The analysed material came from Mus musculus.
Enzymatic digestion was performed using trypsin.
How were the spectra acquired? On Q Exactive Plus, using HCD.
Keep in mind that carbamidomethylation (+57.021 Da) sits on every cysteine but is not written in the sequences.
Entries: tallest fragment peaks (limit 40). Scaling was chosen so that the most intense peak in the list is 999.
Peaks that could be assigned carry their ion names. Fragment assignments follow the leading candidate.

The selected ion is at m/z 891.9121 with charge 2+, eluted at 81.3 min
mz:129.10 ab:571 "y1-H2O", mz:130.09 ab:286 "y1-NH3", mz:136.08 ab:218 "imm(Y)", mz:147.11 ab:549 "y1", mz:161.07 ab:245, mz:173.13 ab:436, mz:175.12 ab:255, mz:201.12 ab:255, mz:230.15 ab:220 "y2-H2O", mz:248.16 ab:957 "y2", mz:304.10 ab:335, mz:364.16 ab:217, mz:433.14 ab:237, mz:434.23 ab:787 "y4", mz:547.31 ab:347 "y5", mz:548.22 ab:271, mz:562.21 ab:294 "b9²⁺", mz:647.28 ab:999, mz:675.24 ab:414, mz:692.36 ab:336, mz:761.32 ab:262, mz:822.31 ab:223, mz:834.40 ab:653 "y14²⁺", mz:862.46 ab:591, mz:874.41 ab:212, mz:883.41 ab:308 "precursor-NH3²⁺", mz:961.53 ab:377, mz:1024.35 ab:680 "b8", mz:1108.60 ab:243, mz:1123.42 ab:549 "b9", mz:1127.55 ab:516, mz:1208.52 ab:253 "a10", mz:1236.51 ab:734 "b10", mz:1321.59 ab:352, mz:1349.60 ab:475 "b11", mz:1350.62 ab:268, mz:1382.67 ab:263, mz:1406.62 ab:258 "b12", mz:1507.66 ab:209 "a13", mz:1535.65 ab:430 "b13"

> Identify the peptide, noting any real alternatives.
  N[+0.9840]GCRPYCDVLIGETK [0.99]